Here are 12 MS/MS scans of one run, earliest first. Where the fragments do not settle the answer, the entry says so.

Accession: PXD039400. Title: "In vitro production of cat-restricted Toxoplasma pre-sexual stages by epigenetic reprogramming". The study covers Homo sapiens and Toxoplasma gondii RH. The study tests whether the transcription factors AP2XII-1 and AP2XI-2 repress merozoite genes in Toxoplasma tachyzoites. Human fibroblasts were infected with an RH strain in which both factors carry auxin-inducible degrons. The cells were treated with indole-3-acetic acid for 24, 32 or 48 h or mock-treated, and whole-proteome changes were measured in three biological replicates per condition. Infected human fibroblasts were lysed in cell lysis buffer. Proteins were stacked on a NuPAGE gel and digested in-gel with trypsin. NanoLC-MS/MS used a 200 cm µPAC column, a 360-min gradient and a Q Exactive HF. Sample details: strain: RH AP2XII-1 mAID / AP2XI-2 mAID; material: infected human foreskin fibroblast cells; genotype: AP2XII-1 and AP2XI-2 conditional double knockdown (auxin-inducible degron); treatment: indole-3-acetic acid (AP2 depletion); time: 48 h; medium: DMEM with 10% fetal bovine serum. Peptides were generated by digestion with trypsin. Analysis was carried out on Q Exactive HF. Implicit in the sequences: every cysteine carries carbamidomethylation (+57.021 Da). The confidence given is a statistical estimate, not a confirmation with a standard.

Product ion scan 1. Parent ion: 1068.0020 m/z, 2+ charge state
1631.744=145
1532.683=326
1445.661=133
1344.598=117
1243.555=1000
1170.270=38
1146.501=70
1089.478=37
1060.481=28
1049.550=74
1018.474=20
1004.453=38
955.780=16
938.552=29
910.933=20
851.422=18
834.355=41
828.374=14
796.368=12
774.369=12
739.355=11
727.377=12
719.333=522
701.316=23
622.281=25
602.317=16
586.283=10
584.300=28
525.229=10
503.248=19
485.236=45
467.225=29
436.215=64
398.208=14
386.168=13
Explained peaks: 436.215: y4; 622.281: y6 +AD; 719.333: y7 +P; 834.355: y8 +D; 1089.478: y11 +PSA; 1146.501: y12 +G; 1243.555: y13 +P; 1344.598: y14 +T; 1445.661: y15 +T; 1532.683: y16 +S; 1631.744: y17 +V; 503.248: b6; 602.317: b7 +V; 701.316: y7-H2O; 386.168: b5-H2O; 485.236: b6-H2O; 584.300: b7-H2O; 525.229: int(PGPSAD)
Peptide: SAASSVVSTTPGPSADPADSSSR as its M+1 isotope 0.99
Elemental formula: C85H140N26O38

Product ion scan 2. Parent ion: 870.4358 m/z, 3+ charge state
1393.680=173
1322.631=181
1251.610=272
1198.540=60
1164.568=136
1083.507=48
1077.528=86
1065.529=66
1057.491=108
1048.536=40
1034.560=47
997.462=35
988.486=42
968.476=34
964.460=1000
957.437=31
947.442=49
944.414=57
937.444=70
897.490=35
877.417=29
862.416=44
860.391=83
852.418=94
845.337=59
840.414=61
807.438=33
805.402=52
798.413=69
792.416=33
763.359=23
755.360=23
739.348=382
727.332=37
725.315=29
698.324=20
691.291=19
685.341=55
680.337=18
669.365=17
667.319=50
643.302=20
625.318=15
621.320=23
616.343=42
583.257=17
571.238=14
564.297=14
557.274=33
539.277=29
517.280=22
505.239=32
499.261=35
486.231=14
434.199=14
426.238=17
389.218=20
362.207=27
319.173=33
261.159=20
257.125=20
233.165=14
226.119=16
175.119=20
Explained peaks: 175.119: y1 +R; 319.173: y3 +SG; 434.199: y4 +D; 505.239: y5 +A; 739.348: y7 +PH; 964.460: y9 +PQ; 1077.528: y10 +L; 539.277: y10²⁺; 1164.568: y11 +S; 1251.610: y12 +S; 1322.631: y13 +A; 1393.680: y14 +A; 261.159: b2 +FL; 389.218: b3 +Q; 517.280: b4 +Q; 616.343: b5 +V; 947.442: y9-NH3; 860.391: y18-NH3²⁺; 499.261: b4-H2O; 968.476: b8-H2O; 233.165: a2; 226.119: int(PQ); 257.125: int(QQ)
Peptide: FLQQVQQNSAAAASSLPQPHADSGR as its M+1 isotope 0.65 or FLQQVQQN[+0.9840]SAAAASSLPQPHADSGR 0.20 or FLQQVQQ[+0.9840]NSAAAASSLPQPHADSGR 0.05 or FLQQVQ[+0.9840]QNSAAAASSLPQPHADSGR 0.05

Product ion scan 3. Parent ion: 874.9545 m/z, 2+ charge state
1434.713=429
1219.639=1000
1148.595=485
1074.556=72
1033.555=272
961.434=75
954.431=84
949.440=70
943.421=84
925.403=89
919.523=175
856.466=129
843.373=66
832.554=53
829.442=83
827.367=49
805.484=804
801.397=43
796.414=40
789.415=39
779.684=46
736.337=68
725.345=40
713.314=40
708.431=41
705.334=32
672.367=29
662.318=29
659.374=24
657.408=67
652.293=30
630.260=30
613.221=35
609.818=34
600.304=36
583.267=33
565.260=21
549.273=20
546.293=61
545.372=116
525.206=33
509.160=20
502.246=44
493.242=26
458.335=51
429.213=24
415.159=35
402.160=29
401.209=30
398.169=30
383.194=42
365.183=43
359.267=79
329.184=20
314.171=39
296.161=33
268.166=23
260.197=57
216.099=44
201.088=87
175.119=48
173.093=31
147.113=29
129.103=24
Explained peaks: 147.113: y1 +K; 260.197: y2 +L; 359.267: y3 +V; 458.335: y4 +V; 545.372: y5 +S; 708.431: y6 +Y; 805.484: y7 +P; 919.523: y8 +N; 1033.555: y9 +N; 1148.595: y10 +D; 1219.639: y11 +A; 1434.713: y13 +SQ; 201.088: b2 +EA; 314.171: b3 +L; 401.209: b4 +S; 600.304: b6 +QA; 943.421: b9 +DNN; 129.103: y1-H2O; 296.161: b3-H2O; 383.194: b4-H2O; 583.267: b6-NH3; 925.403: b9-H2O; 173.093: a2; 216.099: int(SQ); 329.184: int(LSQ); 402.160: int(SQAD); 415.159: int(ADNN); 546.293: int(PYSVV); 659.374: int(PYSVVL)
Peptide: EALSQADNNPYSVVLK as its M+1 isotope 0.99
Elemental formula: C76H122N20O27

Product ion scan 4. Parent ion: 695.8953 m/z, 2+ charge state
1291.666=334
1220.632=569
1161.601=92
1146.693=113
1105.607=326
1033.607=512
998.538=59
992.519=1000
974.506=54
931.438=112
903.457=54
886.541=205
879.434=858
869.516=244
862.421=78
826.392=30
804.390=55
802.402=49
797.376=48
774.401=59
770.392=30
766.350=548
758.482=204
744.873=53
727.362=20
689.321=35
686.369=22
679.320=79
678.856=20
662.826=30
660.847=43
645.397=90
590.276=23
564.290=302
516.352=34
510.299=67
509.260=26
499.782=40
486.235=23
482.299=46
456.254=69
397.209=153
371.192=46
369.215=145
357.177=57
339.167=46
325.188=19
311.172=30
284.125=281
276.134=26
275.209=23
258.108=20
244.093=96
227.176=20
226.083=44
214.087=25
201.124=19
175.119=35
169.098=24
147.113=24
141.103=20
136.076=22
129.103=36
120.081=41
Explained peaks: 147.113: y1 +K; 275.209: y2 +K; 516.352: y4 +QL; 645.397: y5 +E; 758.482: y6 +L; 886.541: y7 +Q; 1033.607: y8 +F; 1146.693: y9 +L; 244.093: b2 +EN; 357.177: b3 +L; 129.103: y1-H2O; 869.516: y7-NH3; 226.083: b2-H2O; 339.167: b3-H2O; 486.235: b4-H2O; 371.192: int(QLE); 120.081: F immonium
Peptide: ENLFQLEQLKK as its M+1 isotope 0.99
Elemental formula: C63H104N16O19

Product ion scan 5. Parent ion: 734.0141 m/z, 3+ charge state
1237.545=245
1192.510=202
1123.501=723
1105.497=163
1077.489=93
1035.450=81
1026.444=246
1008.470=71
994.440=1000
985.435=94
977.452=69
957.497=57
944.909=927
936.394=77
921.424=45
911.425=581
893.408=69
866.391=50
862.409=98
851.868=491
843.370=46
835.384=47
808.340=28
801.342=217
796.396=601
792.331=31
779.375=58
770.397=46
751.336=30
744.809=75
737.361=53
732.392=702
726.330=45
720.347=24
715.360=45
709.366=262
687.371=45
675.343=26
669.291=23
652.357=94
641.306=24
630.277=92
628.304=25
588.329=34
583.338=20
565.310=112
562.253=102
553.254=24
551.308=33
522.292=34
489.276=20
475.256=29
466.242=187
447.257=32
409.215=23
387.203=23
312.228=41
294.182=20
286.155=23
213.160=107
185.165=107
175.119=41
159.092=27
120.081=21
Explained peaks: 175.119: y1 +R; 409.215: y3 +YA; 466.242: y4 +G; 565.310: y5 +V; 709.366: y7 +GS; 796.396: y8 +S; 911.425: y9 +D; 1026.444: y10 +D; 1123.501: y11 +P; 562.253: y11²⁺; 1237.545: y12 +N; 744.809: y14²⁺ +ND[+21.9819]; 801.342: y15²⁺ +L; 851.868: y16²⁺ +T; 944.909: y17²⁺ +W; 630.277: y17³⁺; 994.440: y18²⁺ +V; 213.160: b2 +VI; 312.228: b3 +V; 779.375: y8-NH3; 893.408: y9-H2O; 1105.497: y11-H2O; 553.254: y11-H2O²⁺; 792.331: y15-H2O²⁺; 936.394: y17-NH3²⁺; 985.435: y18-H2O²⁺; 185.165: a2; 286.155: int(VW); 387.203: int(VWT); 159.092: W immonium
Peptide: VIVWTLNDNPDDSGSVGYAR and a sodium ion in place of a proton (+21.982 Da), position not fixed by the fragments 0.90

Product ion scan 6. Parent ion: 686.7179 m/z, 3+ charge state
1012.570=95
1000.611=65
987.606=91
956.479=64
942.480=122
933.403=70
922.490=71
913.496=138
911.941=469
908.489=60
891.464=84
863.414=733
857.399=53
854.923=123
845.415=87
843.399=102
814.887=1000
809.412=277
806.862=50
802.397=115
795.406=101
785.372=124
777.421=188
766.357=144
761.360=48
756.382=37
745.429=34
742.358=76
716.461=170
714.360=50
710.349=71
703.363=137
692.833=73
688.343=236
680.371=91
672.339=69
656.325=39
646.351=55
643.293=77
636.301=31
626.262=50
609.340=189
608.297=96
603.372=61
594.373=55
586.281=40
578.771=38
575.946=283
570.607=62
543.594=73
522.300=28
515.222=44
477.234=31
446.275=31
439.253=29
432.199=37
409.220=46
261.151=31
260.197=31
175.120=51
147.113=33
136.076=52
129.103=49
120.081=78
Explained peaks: 147.113: y1 +K; 260.197: y2 +L; 603.372: y5 +IET; 716.461: y6 +L; 987.606: y9 +TAV; 742.358: b7; 843.399: b8 +T; 942.480: b9 +V; 586.281: b11²⁺ +QT; 129.103: y1-H2O; 714.360: a7; 680.371: p-H2O³⁺
Peptide: ISGSLHM[+15.9949]TVQTAVLIETLK as its M+1 isotope 0.85 or something unlisted 0.15
Elemental formula: C90H157N23O29S

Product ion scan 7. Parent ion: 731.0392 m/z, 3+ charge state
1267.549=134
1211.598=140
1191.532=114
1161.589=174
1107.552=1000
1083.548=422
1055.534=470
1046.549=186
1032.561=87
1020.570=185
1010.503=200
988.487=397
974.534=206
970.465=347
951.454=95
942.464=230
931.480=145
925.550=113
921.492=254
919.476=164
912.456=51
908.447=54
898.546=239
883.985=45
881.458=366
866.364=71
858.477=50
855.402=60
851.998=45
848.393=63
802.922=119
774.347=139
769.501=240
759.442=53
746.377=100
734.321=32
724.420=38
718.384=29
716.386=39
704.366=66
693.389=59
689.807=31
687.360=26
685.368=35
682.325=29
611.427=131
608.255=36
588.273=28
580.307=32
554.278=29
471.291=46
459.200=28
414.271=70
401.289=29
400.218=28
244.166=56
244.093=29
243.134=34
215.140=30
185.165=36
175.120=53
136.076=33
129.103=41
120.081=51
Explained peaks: 175.120: y1 +R; 580.307: y4 +EYL; 693.389: y5 +L; 881.458: y7 +GM; 1010.503: y8 +E; 1107.552: y9 +P; 554.278: y9²⁺; 774.347: b7; 970.465: b9 +PV; 1083.548: b10 +L; 942.464: a9; 136.076: Y immonium
Peptide: NSADRETPVLPEGMLEYLR as its M+1 isotope 0.90
Elemental formula: C94H152N26O32S

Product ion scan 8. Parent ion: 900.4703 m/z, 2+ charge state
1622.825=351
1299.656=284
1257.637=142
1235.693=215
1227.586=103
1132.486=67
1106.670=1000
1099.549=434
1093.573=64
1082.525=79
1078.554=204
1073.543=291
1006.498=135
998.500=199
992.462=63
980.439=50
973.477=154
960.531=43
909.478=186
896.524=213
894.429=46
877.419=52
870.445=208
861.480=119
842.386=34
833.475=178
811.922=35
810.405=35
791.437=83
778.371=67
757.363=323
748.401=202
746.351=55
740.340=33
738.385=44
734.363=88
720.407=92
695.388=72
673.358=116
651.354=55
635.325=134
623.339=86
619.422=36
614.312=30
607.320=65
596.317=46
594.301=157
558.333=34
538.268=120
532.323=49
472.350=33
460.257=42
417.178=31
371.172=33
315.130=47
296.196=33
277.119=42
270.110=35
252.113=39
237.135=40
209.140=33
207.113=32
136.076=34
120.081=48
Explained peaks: 472.350: y4; 619.422: y5 +F; 896.524: y8 +GGY; 1106.670: y10 +PI; 1235.693: y11 +E; 270.110: b3-H2O; 417.178: b4-H2O; 120.081: F immonium; 136.076: Y immonium
Peptide: EASFEEPIGGYFLIVK as its M+1 isotope 0.70 or something unlisted 0.30

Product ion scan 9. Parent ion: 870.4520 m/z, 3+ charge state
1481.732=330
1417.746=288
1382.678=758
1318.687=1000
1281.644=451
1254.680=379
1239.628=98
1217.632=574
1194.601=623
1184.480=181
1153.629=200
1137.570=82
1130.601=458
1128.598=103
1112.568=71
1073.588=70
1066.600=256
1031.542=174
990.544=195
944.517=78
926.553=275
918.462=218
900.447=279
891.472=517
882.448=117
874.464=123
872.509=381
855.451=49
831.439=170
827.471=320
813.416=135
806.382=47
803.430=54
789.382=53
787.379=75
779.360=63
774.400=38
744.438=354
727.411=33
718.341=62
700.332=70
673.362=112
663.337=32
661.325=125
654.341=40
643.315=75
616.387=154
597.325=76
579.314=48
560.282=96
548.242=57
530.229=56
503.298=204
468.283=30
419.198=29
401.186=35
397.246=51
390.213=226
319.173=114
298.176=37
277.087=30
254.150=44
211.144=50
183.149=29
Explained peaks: 319.173: y3 +GSR; 390.213: y4 +A; 503.298: y5 +L; 616.387: y6 +L; 744.438: y7 +Q; 1137.570: y10 +MVM[+31.9898]; 1194.601: y11 +G; 1281.644: y12 +S; 1382.678: y13 +T; 1481.732: y14 +V; 1031.542: y20²⁺; 419.198: b4; 548.242: b5 +E; 661.325: b6 +L; 718.341: b7 +G; 831.439: b8 +I; 918.462: b9 +S; 1128.598: b11 +PI; 727.411: y7-NH3; 560.282: y10-H2O²⁺; 1217.632: y23-NH3²⁺; 254.150: b3-H2O; 401.186: b4-H2O; 530.229: b5-H2O; 597.325: b6-CH4SO; 643.315: b6-H2O; 700.332: b7-H2O; 813.416: b8-H2O; 900.447: b9-H2O; 803.430: a8; 183.149: int(PI-CO); 211.144: int(PI); 277.087: int(M[+15.9949]E); 298.176: int(ISP); 397.246: int(SPIV)
Peptide: GTLM[+15.9949]ELGISPIVTSGMVM[+31.9898]QLLAGSR 0.55 or GTLM[+15.9949]ELGISPIVTSGM[+31.9898]VMQLLAGSR 0.30

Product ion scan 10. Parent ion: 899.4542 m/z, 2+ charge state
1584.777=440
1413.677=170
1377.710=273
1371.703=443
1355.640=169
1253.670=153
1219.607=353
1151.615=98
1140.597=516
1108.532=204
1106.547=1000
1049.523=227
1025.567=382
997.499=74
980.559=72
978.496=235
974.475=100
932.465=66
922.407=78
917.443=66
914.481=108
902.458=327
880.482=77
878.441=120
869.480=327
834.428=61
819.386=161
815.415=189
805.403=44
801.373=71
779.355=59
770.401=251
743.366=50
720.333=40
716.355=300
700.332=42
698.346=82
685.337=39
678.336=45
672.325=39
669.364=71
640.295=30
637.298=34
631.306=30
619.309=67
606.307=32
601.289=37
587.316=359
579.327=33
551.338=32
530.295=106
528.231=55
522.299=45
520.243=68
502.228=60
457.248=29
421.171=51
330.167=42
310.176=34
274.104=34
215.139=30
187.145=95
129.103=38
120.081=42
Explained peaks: nothing assigned
Peptide: unassigned

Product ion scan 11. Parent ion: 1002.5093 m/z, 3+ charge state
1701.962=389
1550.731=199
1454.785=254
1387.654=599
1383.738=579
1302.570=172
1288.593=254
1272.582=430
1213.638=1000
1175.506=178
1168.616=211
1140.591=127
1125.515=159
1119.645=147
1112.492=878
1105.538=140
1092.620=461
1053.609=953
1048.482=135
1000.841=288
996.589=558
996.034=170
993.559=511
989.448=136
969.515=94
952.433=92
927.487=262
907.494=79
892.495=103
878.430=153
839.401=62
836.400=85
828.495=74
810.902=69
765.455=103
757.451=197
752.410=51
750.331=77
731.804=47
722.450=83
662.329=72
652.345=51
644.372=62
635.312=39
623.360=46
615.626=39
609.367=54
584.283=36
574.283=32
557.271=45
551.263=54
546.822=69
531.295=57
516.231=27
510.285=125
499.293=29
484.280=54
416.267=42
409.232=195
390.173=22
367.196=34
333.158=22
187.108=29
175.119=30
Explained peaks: 175.119: y1 +R; 416.267: y3 +QI; 531.295: y4 +D; 644.372: y5 +L; 757.451: y6 +L; 828.495: y7 +A; 996.589: y9 +PA; 1053.609: y10 +G; 1213.638: y11 +C; 1383.738: y13 +GL; 1454.785: y14 +A; 989.448: b10; 1175.506: b12 +GE; 1288.593: b13 +L; 1387.654: b14 +V; 1550.731: b15 +Y
Peptide: GHGPYTVGGYGELVYAGLCGPAALLDQIR as its M+1 isotope 0.99
Elemental formula: C135H206N36O40S

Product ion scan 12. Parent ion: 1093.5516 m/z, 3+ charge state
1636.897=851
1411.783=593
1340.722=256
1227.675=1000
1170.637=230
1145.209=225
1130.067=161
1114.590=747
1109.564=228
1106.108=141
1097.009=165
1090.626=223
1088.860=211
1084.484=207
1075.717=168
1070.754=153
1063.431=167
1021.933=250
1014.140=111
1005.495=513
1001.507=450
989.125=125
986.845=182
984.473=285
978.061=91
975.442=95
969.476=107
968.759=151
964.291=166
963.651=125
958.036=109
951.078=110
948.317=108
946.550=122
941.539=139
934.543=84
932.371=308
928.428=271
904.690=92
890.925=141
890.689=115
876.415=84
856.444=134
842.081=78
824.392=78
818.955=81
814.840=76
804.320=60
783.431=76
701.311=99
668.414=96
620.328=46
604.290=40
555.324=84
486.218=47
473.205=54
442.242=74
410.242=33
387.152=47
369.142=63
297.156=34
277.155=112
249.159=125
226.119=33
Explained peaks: 442.242: y4; 555.324: y5 +L; 668.414: y6 +I; 783.431: y7 +D; 1001.507: y8 +W[+31.9898]; 1114.590: y9 +I; 1227.675: y10 +I; 1411.783: y12 +AI; 1636.897: y14 +PQ; 818.955: y14²⁺; 277.155: b2 +YL; 984.473: y8-NH3; 249.159: a2; 297.156: int(PQA); 410.242: int(PQAI); 473.205: int(PLM[+15.9949]D)
Peptide: YLVTFSPLM[+15.9949]DTQDDPQAIIIW[+31.9898]DILTGHK 0.40 or something unlisted 0.60